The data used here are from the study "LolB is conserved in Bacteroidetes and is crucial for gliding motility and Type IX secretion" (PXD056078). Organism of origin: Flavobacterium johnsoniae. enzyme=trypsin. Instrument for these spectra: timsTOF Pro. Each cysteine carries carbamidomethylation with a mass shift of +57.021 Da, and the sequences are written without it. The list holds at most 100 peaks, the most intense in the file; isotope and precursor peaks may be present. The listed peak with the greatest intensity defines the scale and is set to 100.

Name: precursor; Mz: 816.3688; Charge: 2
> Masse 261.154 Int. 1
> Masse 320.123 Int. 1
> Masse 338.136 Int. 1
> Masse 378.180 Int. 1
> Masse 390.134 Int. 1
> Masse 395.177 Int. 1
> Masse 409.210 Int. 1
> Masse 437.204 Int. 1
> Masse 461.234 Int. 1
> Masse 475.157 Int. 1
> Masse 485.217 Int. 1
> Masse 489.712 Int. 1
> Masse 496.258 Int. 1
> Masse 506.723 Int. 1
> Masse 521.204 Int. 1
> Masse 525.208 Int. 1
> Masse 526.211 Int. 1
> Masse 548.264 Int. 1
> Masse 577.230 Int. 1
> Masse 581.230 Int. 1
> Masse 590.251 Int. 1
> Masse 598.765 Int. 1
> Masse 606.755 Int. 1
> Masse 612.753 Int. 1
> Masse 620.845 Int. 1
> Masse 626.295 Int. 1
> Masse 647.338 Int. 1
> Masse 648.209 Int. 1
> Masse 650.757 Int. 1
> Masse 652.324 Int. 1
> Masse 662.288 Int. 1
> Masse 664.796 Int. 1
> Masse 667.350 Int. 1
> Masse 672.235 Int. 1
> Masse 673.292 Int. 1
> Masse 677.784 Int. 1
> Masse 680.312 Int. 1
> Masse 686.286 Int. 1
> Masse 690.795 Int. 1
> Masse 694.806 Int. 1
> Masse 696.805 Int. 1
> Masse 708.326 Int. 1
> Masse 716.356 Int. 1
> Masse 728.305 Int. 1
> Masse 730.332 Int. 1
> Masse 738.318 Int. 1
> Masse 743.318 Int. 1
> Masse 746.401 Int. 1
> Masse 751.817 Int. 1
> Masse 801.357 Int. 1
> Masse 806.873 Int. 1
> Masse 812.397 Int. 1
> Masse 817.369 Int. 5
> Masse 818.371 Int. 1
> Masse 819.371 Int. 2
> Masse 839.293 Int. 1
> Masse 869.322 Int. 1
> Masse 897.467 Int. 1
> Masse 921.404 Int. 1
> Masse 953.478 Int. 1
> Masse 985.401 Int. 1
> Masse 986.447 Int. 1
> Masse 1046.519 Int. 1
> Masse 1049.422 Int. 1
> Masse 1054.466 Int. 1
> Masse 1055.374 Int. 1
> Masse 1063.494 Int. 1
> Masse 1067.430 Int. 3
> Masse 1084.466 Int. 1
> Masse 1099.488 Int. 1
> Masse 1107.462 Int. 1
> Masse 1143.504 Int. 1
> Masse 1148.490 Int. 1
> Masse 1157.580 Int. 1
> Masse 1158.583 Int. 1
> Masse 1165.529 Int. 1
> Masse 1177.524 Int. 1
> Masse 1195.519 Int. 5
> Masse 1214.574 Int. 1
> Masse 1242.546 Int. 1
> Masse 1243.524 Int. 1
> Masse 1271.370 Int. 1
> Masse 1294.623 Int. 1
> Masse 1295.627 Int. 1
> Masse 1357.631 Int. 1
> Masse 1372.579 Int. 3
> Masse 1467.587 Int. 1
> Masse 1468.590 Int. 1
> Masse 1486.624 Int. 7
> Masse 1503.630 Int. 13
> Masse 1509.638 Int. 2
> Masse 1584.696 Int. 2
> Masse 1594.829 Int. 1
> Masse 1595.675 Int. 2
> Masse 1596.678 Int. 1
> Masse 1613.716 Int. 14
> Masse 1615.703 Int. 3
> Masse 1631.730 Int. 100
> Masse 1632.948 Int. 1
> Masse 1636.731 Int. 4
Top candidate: SSYVPLVANDSAENK plus a potassium ion in place of a proton (+37.956 Da), site not determined
Chance of being right: 0.40
Neutral mass: 1630.723 Da
Peak identities:
  261.154 y2
  461.234 y4
  548.264 y5
  985.401 y9
  1195.519 y11
  338.136 b3
  437.204 b4
  647.338 b6
  746.401 b7
  1084.466 b10
  1242.546 b12
  1177.524 y11-H2O
  320.123 b3-H2O
  1067.430 b10-NH3
  1631.730 precursor